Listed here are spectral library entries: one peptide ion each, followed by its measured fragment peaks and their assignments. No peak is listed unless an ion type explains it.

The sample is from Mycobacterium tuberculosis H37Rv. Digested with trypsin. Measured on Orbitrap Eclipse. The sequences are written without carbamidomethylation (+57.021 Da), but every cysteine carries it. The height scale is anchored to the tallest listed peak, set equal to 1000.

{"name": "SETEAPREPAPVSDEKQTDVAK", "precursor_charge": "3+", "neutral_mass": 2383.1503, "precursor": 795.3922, "mzs": [129.102,130.086,147.113,189.087,217.082,218.150,258.145,300.121,317.218,318.129,429.164,533.295,551.291,560.775,658.841,661.363,723.370,789.453,900.409,918.471,926.440,933.992,969.507,1033.508,1040.503,1068.498,1084.548,1120.545,1264.627,1316.682], "intensities": [248,118,253,461,465,331,105,147,277,198,135,276,203,160,420,154,215,194,180,161,181,195,349,128,293,1000,402,581,160,145], "ann": ["y(1)-H2O","y(1)-NH3","y(1)","a(2)","b(2)","y(2)","y(5)-H2O^2+","b(3)-H2O","y(3)","b(3)","b(4)-H2O","y(5)","internal PREPA","y(10)^2+","y(12)^2+","y(6)","y(20)^3+","y(7)","b(8)","y(8)","b(17)^2+","y(17)^2+","y(18)^2+","y(9)","a(10)","b(10)","y(20)^2+","y(10)","b(12)","y(12)"]}
Match confidence: 0.99

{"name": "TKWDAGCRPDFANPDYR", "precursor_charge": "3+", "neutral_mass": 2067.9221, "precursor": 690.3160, "mzs": [120.081,136.075,159.092,175.119,212.139,213.087,230.150,338.183,416.231,533.237,656.631,734.327,769.847,819.345,827.360,882.409,920.400,1094.495], "intensities": [25,48,54,164,87,35,171,845,61,46,52,74,460,42,393,153,1000,117], "ann": ["immonium F","immonium Y","immonium W","y(1)","b(2)-H2O","internal PD","b(2)","y(2)","b(3)","y(4)-NH3","y(16)^3+","y(12)^2+","y(13)^2+","b(7)","y(14)^2+","y(7)","y(15)^2+","y(9)"]}
Match confidence: 0.99

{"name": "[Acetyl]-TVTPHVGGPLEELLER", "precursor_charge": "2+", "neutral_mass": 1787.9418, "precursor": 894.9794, "mzs": [110.071,158.092,173.129,175.119,183.113,199.108,201.123,207.124,225.123,235.119,237.134,326.173,334.189,340.189,344.182,550.300,578.296,649.371,659.366,674.868,677.368,723.393,885.979,886.474,901.486,1055.570,1112.597,1211.664,1348.706,1445.778], "intensities": [43,44,46,183,37,58,84,100,229,279,50,98,65,69,128,43,252,68,73,269,90,603,78,129,106,153,1000,411,83,229], "ann": ["immonium H","y(1)-NH3","internal VT-CO","y(1)","internal VT-H2O","internal TP","internal VT","internal PH-CO","b(2)-H2O","internal PH","internal HV","b(3)-H2O","internal PHV","internal PLE","b(3)","a(5)","b(5)","a(6)","y(5)","y(12)^2+","b(6)","y(13)^2+","parent-H2O^2+","parent-NH3^2+","y(7)","y(9)","y(10)","y(11)","y(12)","y(13)"]}
Match confidence: 0.99